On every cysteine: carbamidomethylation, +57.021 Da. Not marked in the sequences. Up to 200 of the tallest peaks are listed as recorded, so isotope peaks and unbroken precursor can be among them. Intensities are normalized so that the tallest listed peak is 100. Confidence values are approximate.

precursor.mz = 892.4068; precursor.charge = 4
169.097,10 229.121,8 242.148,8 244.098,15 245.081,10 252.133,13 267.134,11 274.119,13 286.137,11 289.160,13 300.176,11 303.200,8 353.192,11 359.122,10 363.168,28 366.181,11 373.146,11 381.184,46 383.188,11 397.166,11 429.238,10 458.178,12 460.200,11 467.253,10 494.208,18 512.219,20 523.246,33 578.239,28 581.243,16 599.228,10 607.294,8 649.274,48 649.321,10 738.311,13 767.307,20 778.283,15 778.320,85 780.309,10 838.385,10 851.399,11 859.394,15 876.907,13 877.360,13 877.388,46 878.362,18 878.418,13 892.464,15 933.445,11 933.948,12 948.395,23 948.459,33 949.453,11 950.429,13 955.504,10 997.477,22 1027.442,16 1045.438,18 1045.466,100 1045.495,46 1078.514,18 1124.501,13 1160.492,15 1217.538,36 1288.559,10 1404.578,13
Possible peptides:
#1 EPATMSWLEENVHEVLQAVDAGDPAVEACENR [very likely, 90%]
PTMs: only the fixed ones
Chemical formula: C150H232N42O55S2
Mass error: -3.0 ppm
Intensity explained: 55%
Backbone bonds with an ion: 13 of 31
Ion assignments:
169.10 → internal-PA
229.12 → internal-EV
274.12 → internal-SW
289.16 → y2
359.12 → internal-DAGD
366.18 → internal-VHE
381.18 → b4-H2O
512.22 → b5-H2O
523.25 → y9++
578.24 → y4
649.27 → y5
778.32 → y6
851.40 → y16++
859.39 → y7-H2O
876.91 → b15++
877.39 → y7
933.45 → b16++
933.95 → b16++ isotope
948.46 → y18-H2O++
997.48 → b17++
1027.44 → b9-H2O
1045.47 → b9
1160.49 → y10
1217.54 → y11
1288.56 → b11

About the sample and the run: Sample: Homo sapiens. Experimental condition: material: induced pluripotent stem cells; strain: 32R1-P32. Digest: trypsin. MS/MS acquired on TripleTOF 5600.